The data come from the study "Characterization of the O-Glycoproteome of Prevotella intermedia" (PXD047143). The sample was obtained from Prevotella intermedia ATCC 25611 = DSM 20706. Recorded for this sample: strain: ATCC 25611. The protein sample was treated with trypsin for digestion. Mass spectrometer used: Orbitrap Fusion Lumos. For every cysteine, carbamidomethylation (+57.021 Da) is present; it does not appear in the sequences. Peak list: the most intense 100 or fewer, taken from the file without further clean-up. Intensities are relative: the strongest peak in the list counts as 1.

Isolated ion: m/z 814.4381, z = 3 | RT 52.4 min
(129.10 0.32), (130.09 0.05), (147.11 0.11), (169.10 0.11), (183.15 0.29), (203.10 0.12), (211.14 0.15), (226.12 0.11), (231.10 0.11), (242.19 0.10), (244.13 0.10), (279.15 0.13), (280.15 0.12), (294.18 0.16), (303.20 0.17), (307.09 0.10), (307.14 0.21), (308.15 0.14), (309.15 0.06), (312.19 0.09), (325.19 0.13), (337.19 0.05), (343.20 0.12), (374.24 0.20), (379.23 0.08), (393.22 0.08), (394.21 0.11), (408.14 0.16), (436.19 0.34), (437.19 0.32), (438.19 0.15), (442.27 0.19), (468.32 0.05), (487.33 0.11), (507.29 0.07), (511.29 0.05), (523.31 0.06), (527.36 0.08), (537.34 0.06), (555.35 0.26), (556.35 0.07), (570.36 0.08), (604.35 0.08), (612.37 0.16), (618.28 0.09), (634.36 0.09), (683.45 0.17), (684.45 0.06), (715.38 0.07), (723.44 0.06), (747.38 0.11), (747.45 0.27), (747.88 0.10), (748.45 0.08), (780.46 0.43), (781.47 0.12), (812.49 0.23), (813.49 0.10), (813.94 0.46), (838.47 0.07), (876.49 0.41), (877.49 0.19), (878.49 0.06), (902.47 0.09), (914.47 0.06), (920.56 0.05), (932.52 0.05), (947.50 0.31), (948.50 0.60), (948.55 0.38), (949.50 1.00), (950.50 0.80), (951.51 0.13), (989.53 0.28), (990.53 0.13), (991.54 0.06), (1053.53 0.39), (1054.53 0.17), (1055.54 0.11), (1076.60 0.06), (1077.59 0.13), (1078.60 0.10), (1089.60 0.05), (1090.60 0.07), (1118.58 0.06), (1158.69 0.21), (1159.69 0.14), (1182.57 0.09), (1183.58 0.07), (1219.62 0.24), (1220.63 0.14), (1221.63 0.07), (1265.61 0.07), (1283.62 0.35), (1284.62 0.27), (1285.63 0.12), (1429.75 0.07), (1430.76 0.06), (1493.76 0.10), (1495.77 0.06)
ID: DKVVIGPAPAPITEYELMIAGT[+27.9949]K 75%
Precursor neutral mass: 2440.292 Da
Fragment annotation:
* 129.10 = y1-H2O
* 130.09 = y1-NH3
* 147.11 = y1
* 226.12 = b2-H2O
* 244.13 = b2
* 294.18 = int(PIT-H2O)
* 312.19 = int(PIT)
* 325.19 = b3-H2O
* 337.19 = int(PAPA)
* 343.20 = b3
* 379.23 = int(PAPI)
* 442.27 = b4
* 523.31 = b11++
* 527.36 = a5
* 537.34 = b5-H2O
* 555.35 = b5
* 556.35 = b5 isotope
* 612.37 = b6
* 747.38 = y13++
* 747.88 = y13++ isotope
* 780.46 = b8
* 781.47 = b8 isotope
* 920.56 = a10
* 948.55 = b10
* 1053.53 = y9
* 1054.53 = y9 isotope
* 1055.54 = y9 2nd isotope
* 1158.69 = b12
* 1159.69 = b12 isotope
* 1182.57 = y10
* 1183.58 = y10 isotope
* 1265.61 = y11-H2O
* 1283.62 = y11
* 1284.62 = y11 isotope
* 1285.63 = y11 2nd isotope
* 1493.76 = y13